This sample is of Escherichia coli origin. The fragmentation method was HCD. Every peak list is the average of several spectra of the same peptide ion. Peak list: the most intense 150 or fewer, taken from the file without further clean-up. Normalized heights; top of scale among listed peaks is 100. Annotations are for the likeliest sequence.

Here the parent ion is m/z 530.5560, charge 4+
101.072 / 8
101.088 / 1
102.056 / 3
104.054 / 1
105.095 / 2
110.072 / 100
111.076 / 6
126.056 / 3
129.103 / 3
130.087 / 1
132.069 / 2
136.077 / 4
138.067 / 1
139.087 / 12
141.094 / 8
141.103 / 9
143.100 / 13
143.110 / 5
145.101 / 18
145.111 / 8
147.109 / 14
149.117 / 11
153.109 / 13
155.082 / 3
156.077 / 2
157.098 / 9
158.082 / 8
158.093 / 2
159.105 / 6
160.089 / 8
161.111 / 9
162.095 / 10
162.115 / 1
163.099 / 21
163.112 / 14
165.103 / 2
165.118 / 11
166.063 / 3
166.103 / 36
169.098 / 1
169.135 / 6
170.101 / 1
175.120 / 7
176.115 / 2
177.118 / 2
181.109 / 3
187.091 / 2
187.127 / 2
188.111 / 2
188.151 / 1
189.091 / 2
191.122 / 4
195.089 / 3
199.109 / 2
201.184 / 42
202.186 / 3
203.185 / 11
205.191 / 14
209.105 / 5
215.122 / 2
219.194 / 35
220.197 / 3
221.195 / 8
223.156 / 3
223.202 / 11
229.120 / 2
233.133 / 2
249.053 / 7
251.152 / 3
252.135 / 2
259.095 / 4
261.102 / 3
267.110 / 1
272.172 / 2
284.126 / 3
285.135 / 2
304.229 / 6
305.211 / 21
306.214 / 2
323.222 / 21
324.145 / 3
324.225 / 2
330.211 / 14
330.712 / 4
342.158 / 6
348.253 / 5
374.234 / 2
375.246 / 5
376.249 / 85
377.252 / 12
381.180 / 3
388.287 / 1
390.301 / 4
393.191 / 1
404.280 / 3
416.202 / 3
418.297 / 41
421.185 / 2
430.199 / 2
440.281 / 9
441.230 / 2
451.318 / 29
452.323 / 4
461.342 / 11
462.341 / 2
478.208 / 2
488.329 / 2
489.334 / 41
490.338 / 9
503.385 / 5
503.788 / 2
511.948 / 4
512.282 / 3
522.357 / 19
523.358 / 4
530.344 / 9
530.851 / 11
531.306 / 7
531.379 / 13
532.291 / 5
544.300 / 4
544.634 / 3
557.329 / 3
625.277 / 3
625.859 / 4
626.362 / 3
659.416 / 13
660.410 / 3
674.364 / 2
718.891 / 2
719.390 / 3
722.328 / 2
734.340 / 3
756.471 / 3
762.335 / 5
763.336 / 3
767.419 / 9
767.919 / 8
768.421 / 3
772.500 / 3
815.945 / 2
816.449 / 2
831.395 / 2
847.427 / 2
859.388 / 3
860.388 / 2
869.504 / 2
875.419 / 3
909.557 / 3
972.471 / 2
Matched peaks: 451.318 y1 +K[+304.2054] | 522.357 y2 +A | 659.416 y3 +H | 330.211 y3++ | 772.500 y4 +I | 909.557 y5 +H | 557.329 y7++ +GF | 625.859 y8++ +H | 718.891 y10++ +GE | 767.419 y11++ +P | 511.948 y11+++ | 815.945 y12++ +P | 544.300 y12+++ | 376.249 b1 +[+304.2054]-A | 489.334 b2 +L | 869.504 b6 | 503.788 b7++ +H | 532.291 b8++ +G | 674.364 b10++ +FH | 348.253 a1 | 461.342 a2 | 252.135 int. PPG | 284.126 int. PGE | 342.158 int. HGF | 381.180 int. PPGE | 421.185 int. PGEH | 478.208 int. PGEHG | 625.277 int. PGEHGF | 102.056 immonium E | 110.072 immonium H | 305.211 whole tag | 111.076 immonium H iso1 | 306.214 whole tag iso1 | 330.712 y3++ iso1 | 377.252 b1 iso1 | 452.323 y1 iso1 | 462.341 a2 iso1 | 490.338 b2 iso1 | 512.282 y11+++ iso1 | 523.358 y2 iso1 | 544.634 y12+++ iso1 | 626.362 y8++ iso1 | 660.410 y3 iso1 | 719.390 y10++ iso1 | 767.919 y11++ iso1 | 768.421 y11++ iso2 | 816.449 y12++ iso1
Suggested sequence: [+304.2054]-ALPPGEHGFHIHAK[+304.2054] (confident, 99%)
PTMs: an iTRAQ 8-plex tag on the N-terminus and an iTRAQ 8-plex tag on K14 | Calculated mass: 2118.1948 Da | Intensity explained: 42% | Protein's organism: Escherichia coli